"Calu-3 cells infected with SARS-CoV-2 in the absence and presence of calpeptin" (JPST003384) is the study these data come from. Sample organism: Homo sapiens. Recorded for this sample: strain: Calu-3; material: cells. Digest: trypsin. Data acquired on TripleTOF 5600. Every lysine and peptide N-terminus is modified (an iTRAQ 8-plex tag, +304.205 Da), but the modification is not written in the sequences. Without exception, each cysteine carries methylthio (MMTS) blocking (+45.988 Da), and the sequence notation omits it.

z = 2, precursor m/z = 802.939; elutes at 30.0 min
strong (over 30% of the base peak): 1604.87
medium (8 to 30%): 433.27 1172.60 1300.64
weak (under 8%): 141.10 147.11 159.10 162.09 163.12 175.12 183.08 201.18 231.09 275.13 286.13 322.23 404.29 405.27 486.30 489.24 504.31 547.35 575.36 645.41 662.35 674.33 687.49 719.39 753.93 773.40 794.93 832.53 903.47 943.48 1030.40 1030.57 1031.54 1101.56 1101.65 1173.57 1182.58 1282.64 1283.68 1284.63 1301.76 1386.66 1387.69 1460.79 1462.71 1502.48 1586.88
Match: QAASGLVGQENAR
Reliability: 0.99
Calculated monoisotopic mass: 1603.8585 Da | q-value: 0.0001 | Protein: RuvB-like 1 (RUVBL1, Q9Y265) | Location: 34-46 | Species: Homo sapiens | Measured neutral mass: 1603.863 Da | Stretches of unproven order: G8-Q9, E10-A12
Marked peaks:
175.12 → y1+
405.27 → a1+
433.27 → b1+
486.30 → b2-H2O+
489.24 → y4+
504.31 → b2+
547.35 → a3+
575.36 → b3+
674.33 → y6+
719.39 → b5+
773.40 → y7+
943.48 → y9+
1101.56 → y11+
1172.60 → y12+
1604.87 → precursor+